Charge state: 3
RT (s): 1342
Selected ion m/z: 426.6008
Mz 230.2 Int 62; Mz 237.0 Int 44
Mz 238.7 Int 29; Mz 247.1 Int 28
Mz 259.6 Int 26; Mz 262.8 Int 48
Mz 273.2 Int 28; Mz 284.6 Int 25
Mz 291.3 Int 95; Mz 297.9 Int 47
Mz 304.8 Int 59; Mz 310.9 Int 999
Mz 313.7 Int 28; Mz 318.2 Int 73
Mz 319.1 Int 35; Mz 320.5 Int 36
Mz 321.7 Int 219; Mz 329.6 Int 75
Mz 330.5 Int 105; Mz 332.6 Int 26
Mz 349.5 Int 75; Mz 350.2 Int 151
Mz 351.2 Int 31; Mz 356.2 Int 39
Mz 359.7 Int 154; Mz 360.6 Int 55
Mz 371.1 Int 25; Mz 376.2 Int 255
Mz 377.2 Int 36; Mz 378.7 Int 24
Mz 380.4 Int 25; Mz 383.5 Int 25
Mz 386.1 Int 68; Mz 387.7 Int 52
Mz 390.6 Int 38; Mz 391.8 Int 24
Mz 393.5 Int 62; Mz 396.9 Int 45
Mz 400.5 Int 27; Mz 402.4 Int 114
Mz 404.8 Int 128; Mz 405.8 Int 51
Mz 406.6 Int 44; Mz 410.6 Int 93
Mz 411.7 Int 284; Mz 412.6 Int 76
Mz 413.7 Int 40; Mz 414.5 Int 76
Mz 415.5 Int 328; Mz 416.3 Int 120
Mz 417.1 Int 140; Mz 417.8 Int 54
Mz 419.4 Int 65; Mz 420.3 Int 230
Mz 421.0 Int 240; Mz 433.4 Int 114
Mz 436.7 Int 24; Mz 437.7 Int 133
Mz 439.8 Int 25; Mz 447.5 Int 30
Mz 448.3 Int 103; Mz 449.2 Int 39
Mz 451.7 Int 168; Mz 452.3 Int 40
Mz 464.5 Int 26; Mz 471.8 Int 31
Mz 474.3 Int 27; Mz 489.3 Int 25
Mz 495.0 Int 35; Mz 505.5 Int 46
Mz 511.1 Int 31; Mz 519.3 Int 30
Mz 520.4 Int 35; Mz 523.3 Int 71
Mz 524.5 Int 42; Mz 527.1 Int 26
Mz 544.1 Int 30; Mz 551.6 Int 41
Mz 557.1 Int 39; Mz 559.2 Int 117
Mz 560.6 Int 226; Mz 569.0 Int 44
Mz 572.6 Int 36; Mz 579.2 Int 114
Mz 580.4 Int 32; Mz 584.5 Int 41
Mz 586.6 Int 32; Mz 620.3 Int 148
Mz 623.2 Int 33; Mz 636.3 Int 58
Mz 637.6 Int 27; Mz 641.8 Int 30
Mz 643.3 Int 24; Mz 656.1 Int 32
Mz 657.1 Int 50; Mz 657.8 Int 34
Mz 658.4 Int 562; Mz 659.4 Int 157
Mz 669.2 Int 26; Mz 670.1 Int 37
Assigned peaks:
- 376.2: y1
- 620.3: y3
- 310.9: y3^2
- 658.4: b4
- 451.7: b6^2
- 377.2: y1+i
- 659.4: b4+i
Putative peptide: [+229.1629]-VSEIFPK[+229.1629]
Confidence: low, 45%
Alternative assignments: [+229.1629]-TVEVPFK[+229.1629] [very low, 15%]; anything else [low, 40%]
More than one peptide fits the precursor and some of the fragments.
Precursor neutral mass: 1276.781 Da

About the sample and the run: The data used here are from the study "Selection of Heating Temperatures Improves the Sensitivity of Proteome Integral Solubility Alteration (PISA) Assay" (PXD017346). The sample analysed here came from Homo sapiens. Sample details: material: cell line lysate. Digested with trypsin. These are CID spectra acquired on Orbitrap Fusion. Fragment m/z values are accurate only to about 0.5.